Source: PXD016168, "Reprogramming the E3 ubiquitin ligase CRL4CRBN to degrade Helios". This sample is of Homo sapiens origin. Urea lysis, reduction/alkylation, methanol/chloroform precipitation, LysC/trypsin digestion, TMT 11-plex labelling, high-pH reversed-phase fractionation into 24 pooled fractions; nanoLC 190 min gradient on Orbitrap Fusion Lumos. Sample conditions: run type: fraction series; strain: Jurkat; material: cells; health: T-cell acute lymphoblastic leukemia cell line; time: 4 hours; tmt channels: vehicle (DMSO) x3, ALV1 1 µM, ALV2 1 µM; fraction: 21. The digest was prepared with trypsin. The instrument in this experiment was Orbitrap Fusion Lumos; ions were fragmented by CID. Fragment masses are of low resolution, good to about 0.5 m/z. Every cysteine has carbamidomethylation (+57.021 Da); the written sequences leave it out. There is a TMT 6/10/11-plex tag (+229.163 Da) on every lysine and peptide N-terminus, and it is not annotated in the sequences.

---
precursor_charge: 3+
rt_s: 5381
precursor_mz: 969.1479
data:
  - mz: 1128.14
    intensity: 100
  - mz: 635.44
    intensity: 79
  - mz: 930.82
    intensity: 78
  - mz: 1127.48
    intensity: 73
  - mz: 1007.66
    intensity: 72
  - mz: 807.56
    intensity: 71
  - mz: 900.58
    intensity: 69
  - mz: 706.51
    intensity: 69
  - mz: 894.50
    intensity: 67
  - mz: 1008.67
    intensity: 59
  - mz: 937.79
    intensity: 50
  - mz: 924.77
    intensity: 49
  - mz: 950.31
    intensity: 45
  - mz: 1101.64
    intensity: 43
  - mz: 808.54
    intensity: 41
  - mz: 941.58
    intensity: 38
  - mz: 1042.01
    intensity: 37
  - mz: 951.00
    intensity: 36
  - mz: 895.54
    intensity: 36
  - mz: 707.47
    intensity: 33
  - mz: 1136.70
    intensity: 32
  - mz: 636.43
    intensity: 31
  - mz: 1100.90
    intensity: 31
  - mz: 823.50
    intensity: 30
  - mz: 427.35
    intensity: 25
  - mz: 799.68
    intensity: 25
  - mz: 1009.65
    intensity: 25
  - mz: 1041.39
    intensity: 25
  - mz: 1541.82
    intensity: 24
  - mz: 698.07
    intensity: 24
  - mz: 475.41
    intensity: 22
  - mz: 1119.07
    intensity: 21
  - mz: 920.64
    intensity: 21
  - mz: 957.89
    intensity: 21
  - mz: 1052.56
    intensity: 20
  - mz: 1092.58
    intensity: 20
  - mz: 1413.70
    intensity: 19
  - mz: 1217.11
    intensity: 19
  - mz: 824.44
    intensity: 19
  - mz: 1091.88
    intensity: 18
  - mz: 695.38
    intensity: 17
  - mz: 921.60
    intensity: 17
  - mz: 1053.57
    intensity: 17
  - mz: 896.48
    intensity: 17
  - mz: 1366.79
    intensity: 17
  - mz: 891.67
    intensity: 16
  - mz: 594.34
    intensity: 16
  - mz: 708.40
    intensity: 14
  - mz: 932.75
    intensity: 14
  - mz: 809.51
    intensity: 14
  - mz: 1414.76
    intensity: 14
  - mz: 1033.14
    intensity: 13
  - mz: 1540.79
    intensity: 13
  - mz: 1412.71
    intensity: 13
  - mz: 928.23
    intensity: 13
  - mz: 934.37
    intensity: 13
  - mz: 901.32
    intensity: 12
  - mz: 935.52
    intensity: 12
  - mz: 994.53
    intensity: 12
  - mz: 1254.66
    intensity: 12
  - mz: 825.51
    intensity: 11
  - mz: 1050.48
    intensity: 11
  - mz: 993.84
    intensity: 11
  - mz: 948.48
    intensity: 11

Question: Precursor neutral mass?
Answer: It is 2904.422 Da, since (m/z − 1.00728) × 3 gives that value.

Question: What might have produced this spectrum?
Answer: GGSYTQAASSDSAQGSDVSLTACKV [0.99]

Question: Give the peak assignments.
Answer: 635.44 y3+, 1007.66 y7+, 807.56 y5+, 900.58 b17++, 706.51 y4+, 894.50 b7+, 950.31 b18++, 808.54 y5+ isotope, 1042.01 y19++, 895.54 b7+ isotope, 707.47 y4+ isotope, 636.43 y3+ isotope, 1100.90 b21++, 823.50 b6+, 799.68 b15++, 698.07 b13-H2O++, 475.41 y2+, 920.64 y6+, 1052.56 b9+, 824.44 b6+ isotope, 695.38 b5+, 1053.57 b9+ isotope, 891.67 b17-H2O++, 594.34 b4+, 1033.14 y19-H2O++, 1540.79 b14+, 1412.71 b13+, 1254.66 b11+, 1050.48 b20++, 993.84 b19++, 948.48 b8-NH3+

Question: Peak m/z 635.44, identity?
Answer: The annotation at m/z 635.44 is y3+, which stands for the last 3 residues (CKV), charge 1+.

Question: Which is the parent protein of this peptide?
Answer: HLA class I histocompatibility antigen, A alpha chain (HLA-A, P04439), residues 341 to 365.